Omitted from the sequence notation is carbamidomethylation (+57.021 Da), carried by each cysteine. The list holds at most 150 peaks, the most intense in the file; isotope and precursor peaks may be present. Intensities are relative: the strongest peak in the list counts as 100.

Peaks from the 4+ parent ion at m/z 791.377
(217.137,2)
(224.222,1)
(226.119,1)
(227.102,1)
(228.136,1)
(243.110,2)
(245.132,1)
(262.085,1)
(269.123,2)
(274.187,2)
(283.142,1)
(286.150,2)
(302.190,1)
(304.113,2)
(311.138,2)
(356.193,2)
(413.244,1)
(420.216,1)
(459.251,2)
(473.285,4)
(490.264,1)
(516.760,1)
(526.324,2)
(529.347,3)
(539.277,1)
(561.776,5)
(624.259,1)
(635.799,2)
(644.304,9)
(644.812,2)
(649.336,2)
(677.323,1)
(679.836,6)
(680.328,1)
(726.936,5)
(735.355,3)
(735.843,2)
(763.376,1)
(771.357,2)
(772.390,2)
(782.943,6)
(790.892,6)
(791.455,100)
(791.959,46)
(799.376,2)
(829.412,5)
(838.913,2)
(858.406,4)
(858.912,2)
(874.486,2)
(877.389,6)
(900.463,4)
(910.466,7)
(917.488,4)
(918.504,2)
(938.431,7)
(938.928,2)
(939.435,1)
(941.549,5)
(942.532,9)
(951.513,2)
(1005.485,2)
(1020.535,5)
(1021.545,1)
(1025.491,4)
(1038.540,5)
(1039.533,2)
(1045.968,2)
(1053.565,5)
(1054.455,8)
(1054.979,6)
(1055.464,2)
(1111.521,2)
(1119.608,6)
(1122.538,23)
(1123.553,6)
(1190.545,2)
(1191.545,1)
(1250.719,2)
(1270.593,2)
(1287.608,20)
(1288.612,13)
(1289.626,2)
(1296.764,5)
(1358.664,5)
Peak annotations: 473.285 is y(4), 877.389 is y(7), 1005.485 is y(8), 1190.545 is y(10), 1287.608 is y(11), 644.304 is y(11)++, 1358.664 is y(12), 679.836 is y(12)++, 858.406 is y(15)++, 938.431 is y(16)++, 1054.455 is y(18)++, 829.412 is b(8), 286.150 is y(5)-NH3++, 1270.593 is y(11)-NH3, 635.799 is y(11)-NH3++, 735.355 is y(13)-NH3++, 799.376 is y(14)-NH3++, 1045.968 is y(18)-NH3++, 1038.540 is b(10)-NH3, 226.119 is internal-APG, 283.142 is internal-PGQ, 304.113 is internal-TDS, 356.193 is internal-INQ, 858.912 is y(15)++ iso1, 938.928 is y(16)++ iso1, 939.435 is y(16)++ iso2, 1191.545 is y(10) iso1, 1288.612 is y(11) iso1, 1289.626 is y(11) iso2
Putative IDs:
- AVTDSINQLITMCTQQAPGQKECDNALR | probable
Modifications: only the fixed ones; Elemental formula: C128H216N40O47S3; Theoretical neutral mass: 3161.4904 Da; Bonds covered: 10 of 27; From protein: Talin-1 (TLN1, Q9Y490); Taxon: Homo sapiens; Neutral mass: 3161.479 Da

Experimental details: The material is from Homo sapiens. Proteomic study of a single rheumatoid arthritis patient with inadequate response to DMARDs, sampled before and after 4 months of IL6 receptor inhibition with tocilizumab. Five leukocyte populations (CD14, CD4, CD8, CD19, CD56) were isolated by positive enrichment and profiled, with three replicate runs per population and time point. The sample was digested using trypsin. These are HCD spectra.